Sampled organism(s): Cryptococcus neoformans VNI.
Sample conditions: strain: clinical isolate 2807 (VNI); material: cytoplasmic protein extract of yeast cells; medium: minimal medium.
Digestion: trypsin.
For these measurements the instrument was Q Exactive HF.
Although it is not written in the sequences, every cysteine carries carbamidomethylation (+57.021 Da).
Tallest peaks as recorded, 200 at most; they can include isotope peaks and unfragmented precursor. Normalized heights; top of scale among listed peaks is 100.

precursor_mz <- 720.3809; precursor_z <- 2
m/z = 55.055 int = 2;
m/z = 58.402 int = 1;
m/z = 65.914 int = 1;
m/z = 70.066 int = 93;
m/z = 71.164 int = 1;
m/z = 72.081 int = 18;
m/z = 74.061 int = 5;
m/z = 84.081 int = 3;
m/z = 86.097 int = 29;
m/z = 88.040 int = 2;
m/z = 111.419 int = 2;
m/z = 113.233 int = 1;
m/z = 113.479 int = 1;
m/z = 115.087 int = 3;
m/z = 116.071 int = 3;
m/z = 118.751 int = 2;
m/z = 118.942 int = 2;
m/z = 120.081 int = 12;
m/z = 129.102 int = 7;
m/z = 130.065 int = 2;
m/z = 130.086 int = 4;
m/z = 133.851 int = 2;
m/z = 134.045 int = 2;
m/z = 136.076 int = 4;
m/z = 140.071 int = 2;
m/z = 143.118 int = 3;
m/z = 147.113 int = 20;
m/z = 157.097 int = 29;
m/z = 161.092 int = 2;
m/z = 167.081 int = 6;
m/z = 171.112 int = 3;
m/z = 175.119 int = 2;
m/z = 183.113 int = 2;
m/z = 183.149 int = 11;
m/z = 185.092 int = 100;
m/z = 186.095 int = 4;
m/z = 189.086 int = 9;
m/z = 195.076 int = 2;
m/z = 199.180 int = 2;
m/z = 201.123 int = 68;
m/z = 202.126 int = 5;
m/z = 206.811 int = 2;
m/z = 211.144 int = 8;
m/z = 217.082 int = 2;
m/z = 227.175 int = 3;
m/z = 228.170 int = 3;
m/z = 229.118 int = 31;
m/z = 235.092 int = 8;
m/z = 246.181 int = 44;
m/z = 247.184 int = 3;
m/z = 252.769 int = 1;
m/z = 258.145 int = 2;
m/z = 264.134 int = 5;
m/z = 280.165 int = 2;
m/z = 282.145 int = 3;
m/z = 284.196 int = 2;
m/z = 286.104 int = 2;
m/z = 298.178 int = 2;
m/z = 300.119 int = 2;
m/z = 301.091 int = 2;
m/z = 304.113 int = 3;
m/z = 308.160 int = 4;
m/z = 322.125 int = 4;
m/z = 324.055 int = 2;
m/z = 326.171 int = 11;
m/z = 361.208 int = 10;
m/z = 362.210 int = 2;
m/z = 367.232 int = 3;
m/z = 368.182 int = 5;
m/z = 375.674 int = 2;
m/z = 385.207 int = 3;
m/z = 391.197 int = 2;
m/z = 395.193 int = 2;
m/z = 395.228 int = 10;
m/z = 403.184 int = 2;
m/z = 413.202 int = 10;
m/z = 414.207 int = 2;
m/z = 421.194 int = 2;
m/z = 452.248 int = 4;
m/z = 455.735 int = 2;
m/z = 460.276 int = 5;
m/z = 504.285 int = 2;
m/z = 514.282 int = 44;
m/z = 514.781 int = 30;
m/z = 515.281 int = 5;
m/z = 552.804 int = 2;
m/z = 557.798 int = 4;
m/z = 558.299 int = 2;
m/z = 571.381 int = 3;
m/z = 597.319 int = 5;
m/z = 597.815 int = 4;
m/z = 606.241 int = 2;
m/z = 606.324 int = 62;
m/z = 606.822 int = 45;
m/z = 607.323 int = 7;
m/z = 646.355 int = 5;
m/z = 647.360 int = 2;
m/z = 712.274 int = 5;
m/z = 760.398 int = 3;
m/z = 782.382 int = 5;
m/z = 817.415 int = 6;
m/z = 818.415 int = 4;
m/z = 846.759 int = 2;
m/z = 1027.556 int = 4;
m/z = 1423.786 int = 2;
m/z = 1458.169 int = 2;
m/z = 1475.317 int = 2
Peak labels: y1 +K at 147.113 | y2 +V at 246.181 | y3 +D at 361.208 | y4 +V at 460.276 | y5 +W at 646.355 | y6 +N at 760.398 | y7 +G at 817.415 | y9 +PI at 1027.556 | y9^2 at 514.282 | y10^2 +S at 557.798 | y11^2 +P at 606.324 | b2 +DL at 229.118 | b3 +P at 326.171 | b4 +S at 413.202 | y1-H2O at 129.102 | y1-NH3 at 130.086 | y2-H2O at 228.170 | y11-H2O^2 at 597.319 | b3-H2O at 308.160 | b4-H2O at 395.193 | a1 at 88.040 | a2 at 201.123 | a3 at 298.178 | a4 at 385.207 | int(IG-CO) at 143.118 | int(PS-CO) at 157.097 | int(PS-H2O) at 167.081 | int(IG) at 171.112 | int(LP-CO) at 183.149 | int(PS) at 185.092 | int(LP) at 211.144 | int(PSP-H2O) at 264.134 | int(PSP) at 282.145 | int(LPSP) at 395.228 | int(PSPIG) at 452.248 | immonium P at 70.066 | immonium V at 72.081 | immonium K-NH3 at 84.081 | immonium L/I at 86.097 | int(PS) 13C at 186.095 | a2 13C at 202.126 | y2 13C at 247.184 | y3 13C at 362.210 | b4 13C at 414.207 | y9^2 13C at 514.781 | y9^2 13C2 at 515.281 | y10^2 13C at 558.299 | y11^2 13C at 606.822 | y11^2 13C2 at 607.323 | y5 13C at 647.360 | y7 13C at 818.415
Call: DLPSPIGNWVDVK [0.99]
Elemental formula: C66H102N16O20 | Calculated monoisotopic mass: 1438.7456 Da | Bond coverage: 10 of 12 | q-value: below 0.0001 | From protein: D-lactaldehyde dehydrogenase (CNAG_02182, J9VN11) | Location: 236-248 | Order not shown by the fragments: D1-L2, P5-I6